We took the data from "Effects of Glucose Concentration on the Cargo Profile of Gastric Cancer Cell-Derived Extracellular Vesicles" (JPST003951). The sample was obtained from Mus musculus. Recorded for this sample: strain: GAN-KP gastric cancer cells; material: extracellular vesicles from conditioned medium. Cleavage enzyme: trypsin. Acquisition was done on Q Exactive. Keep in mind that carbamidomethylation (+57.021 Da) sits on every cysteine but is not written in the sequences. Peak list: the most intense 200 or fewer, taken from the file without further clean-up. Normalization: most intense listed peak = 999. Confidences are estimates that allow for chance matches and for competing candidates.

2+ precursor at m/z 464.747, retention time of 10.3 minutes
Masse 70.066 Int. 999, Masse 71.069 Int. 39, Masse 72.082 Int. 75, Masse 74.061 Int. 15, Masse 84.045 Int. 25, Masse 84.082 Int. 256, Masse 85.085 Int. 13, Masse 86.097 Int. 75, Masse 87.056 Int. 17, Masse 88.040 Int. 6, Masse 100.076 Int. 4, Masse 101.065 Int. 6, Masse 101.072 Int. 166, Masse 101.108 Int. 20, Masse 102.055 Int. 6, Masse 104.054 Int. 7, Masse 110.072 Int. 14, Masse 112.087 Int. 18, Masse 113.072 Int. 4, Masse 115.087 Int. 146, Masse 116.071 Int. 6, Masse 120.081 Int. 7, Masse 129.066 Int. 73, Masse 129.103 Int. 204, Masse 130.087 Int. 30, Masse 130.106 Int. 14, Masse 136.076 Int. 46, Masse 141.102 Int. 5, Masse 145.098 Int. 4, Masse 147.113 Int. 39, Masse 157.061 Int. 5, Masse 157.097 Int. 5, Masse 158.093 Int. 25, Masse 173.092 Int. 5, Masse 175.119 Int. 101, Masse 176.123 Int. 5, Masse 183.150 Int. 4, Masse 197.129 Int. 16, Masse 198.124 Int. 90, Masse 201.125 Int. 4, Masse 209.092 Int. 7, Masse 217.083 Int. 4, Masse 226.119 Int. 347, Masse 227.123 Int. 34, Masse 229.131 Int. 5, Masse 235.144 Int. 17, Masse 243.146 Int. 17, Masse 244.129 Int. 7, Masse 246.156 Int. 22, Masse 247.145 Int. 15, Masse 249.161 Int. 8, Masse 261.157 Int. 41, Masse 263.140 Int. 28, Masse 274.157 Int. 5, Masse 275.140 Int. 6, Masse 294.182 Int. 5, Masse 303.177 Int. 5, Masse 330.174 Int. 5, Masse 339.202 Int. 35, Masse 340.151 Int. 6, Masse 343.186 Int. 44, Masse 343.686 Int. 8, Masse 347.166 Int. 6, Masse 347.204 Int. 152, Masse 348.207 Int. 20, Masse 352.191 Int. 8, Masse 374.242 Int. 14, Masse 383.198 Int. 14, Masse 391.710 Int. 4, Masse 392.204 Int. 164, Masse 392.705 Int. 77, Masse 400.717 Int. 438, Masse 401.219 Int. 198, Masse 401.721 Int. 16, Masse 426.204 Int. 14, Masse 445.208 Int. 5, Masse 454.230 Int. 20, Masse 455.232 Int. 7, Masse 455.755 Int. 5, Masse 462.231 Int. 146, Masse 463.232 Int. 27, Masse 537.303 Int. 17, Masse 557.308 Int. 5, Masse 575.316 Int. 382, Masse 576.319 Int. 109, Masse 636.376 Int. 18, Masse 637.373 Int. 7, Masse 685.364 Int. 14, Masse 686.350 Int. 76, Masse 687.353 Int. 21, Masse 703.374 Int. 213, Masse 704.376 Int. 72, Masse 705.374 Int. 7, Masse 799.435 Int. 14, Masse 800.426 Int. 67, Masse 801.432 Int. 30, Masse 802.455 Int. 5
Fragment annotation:
* 175.12 = y1 +R
* 246.16 = y2 +A
* 347.20 = y3 +T
* 462.23 = y4 +D
* 575.32 = y5 +L
* 703.37 = y6 +Q
* 352.19 = y6^2+
* 800.43 = y7 +P
* 400.72 = y7^2+
* 129.07 = b2 +GA
* 226.12 = b3 +P
* 158.09 = y1-17
* 229.13 = y2-17
* 445.21 = y4-17
* 557.31 = y5-18
* 685.36 = y6-18
* 686.35 = y6-17
* 343.19 = y6-18^2+
* 391.71 = y7-18^2+
* 392.20 = y7-17^2+
* 101.07 = a2
* 198.12 = a3
* 145.10 = internal-TA-28
* 173.09 = internal-TA
* 217.08 = internal-DT
* 339.20 = internal-PQL
* 454.23 = internal-PQLD
* 70.07 = imm. P
* 74.06 = imm. T
* 84.05 = imm. Q-17
* 86.10 = imm. L/I
* 88.04 = imm. D
* 112.09 = imm. R-17
* 71.07 = imm. P 13C
* 176.12 = y1 13C
* 227.12 = b3 13C
* 343.69 = y6-18^2+ 13C
* 348.21 = y3 13C
* 392.71 = y7-17^2+ 13C
* 401.22 = y7^2+ 13C
* 401.72 = y7^2+ 13C2
* 455.23 = internal-PQLD 13C
* 463.23 = y4 13C
* 576.32 = y5 13C
* 687.35 = y6-17 13C
* 704.38 = y6 13C
* 705.37 = y6 13C2
* 801.43 = y7 13C
Candidate: GAPQLDTAR
Match confidence: 99%
PTMs: none | Formula: C38H65N13O14 | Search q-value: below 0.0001 | From protein: Fibulin-2 (Fbln2, P37889) | Organism: Mus musculus | Neutral mass: 927.479 Da | Residues whose order the peaks leave open: G1-A2